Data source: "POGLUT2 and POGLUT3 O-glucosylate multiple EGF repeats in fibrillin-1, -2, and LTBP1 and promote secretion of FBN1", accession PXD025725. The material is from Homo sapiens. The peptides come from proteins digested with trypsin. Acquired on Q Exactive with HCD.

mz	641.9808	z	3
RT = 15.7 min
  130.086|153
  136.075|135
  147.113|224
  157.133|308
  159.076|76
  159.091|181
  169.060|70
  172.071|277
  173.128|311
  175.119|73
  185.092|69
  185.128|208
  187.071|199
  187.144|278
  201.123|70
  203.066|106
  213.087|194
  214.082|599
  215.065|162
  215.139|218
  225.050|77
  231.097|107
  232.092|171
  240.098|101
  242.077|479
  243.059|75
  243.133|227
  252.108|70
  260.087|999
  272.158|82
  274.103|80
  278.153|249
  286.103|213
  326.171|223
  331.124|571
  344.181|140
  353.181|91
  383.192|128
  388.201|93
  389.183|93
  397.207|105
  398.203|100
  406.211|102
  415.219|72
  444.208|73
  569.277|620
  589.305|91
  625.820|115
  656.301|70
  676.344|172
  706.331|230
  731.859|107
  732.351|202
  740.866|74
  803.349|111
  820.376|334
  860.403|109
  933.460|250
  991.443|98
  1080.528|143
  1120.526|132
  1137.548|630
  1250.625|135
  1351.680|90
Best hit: [Carbamidomethyl]-SDALETLGFLNHYQMK
Match confidence: moderate
Alternatives: none
Annotated peaks:
- 260.09: b2
- 1137.55: y9
- 569.28: y4
- 331.12: b3
- 242.08: b2-H2O
- 820.38: y6
- 157.13: internal AL-CO
- 187.14: internal TL-CO
- 933.46: y7
- 278.15: y2
- 706.33: y5
- 243.13: internal LE
- 147.11: y1
- 326.17: internal LET-H2O
- 215.14: internal TL
- 185.13: internal AL
- 732.35: y12-NH3^2
- 187.07: internal DA
- 213.09: internal ET-H2O
- 676.34: y11^2
- 232.09: a2
- 130.09: y1-NH3
- 1080.53: y8
- 344.18: internal LET
- 136.08: Y immonium
- 1250.63: y10
- 1120.53: y9-NH3
- 625.82: y10^2
- 803.35: y6-NH3
- 731.86: y12-H2O^2
- 231.10: internal ET
- 406.21: y3
- 388.20: y3-H2O
- 389.18: y3-NH3
- 1351.68: y11
- 272.16: internal TLG
- 159.08: internal DA-CO
- 740.87: y12^2
- 444.21: b4
- 415.22: internal ALET
- 252.11: internal NH